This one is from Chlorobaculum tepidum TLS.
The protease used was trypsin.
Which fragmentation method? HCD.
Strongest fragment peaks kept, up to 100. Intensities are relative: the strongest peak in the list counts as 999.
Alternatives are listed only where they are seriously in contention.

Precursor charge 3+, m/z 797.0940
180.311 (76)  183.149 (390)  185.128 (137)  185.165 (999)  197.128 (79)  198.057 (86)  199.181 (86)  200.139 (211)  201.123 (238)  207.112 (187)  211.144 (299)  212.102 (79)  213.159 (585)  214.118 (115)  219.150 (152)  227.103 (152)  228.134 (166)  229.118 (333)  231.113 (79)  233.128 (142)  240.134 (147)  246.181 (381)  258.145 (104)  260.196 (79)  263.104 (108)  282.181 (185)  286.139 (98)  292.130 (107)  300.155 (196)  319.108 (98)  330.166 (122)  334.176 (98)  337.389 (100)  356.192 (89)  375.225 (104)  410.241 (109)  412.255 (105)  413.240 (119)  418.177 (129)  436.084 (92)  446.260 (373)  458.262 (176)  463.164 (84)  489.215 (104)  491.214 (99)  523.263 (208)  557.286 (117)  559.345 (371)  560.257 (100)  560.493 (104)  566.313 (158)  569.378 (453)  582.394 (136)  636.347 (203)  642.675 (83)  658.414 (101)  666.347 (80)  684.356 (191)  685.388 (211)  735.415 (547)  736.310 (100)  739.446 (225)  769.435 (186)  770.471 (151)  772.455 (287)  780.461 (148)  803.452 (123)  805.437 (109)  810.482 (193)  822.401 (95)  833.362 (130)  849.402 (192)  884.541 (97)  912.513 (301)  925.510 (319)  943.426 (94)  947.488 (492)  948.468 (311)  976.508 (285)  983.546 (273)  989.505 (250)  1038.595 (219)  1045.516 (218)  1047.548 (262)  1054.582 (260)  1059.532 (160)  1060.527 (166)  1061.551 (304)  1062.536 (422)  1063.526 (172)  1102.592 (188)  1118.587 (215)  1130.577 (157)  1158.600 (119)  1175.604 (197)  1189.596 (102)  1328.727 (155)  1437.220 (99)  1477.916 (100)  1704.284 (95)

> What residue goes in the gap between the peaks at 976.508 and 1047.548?
The gap comes to 71.040. The residue that fits is alanine (A), residue mass 71.037.

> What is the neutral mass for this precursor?
2388.260 Da. Working: subtract the proton mass 1.00728 from the m/z, then multiply by 3.

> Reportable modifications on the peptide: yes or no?
Yes. To be listed: oxidation on M15.

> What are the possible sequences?
IVFDEKTDLPLAAGM[Oxidation]NVIAEVK
Estimated confidence: 0.99

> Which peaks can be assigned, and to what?
- a2, 185.17
- b2, 213.16
- y2, 246.18
- internal-PLA, 282.18
- internal-AEV, 300.16
- internal-GM[Oxidation]N, 319.11
- internal-TDL, 330.17
- y3, 375.23
- internal-PLAAG, 410.24
- internal-VIAE, 413.24
- internal-GM[Oxidation]NV, 418.18
- y4, 446.26
- internal-KTDL, 458.26
- internal-VFDE, 491.21
- y5, 559.35
- b11^2+, 636.35
- y6, 658.41
- y7, 772.46
- y9-64, 912.51
- b8, 948.47
- y9, 976.51
- y10-64, 983.55
- y10, 1047.55
- y11-64, 1054.58
- b9, 1061.55
- y11, 1118.59
- b10, 1158.60
- y13, 1328.73

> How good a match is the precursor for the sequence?
Against the calculated m/z of 797.0943, the error is -0.4 ppm.

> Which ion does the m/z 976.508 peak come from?
The signal at m/z 976.508 is annotated y9: the last 9 residues (GMNVIAEVK), charge 1+.

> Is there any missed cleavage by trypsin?
The missed-cleavage count is 1, with no cut after K6.